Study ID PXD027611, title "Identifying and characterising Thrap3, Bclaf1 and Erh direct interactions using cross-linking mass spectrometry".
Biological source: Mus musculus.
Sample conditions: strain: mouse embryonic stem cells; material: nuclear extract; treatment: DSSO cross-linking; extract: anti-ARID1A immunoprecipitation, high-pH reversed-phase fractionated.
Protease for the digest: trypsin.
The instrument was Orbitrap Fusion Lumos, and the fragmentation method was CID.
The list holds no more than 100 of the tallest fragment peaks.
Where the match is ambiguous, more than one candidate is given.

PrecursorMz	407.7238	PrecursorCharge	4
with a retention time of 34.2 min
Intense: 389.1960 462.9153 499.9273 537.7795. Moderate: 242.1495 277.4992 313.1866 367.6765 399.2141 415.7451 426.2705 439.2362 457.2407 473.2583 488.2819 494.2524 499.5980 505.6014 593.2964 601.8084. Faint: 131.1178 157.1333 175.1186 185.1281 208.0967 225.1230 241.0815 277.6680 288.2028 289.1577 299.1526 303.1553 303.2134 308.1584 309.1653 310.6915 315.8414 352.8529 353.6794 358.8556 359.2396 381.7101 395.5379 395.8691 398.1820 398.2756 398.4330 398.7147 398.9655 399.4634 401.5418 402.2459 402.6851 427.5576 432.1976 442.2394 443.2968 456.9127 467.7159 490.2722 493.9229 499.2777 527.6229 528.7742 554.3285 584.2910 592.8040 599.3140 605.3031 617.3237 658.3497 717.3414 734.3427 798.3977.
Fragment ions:
mz,ion
175.1186,y1
415.7451,y6++
277.4992,y6+++
473.2583,y7++
315.8414,y7+++
537.7795,y8++
358.8556,y8+++
601.8084,y9++
401.5418,y9+++
658.3497,y10++
439.2362,y10+++
462.9153,y11+++
505.6014,y12+++
242.1495,b2
313.1866,b3
426.2705,b4
554.3285,b5
798.3977,b7
528.7742,y8-H2O++
592.8040,y9-H2O++
593.2964,y9-NH3++
225.1230,b2-NH3
398.2756,a4
157.1333,internal AL-CO
185.1281,internal AL
Matches:
#1 IQALQEDLREKER (confidence 0.99)
Modified residues: none
Molecular formula: C68H118N22O24
Calculated mass: 1626.8689 Da
Precursor mass error: -1.7 ppm
Protein match: CDK5 regulatory subunit-associated protein 2 (Cdk5rap2, Q8K389)
Position in protein: 287-299
Protein's organism: Mus musculus
Order not shown by the fragments: L8-E12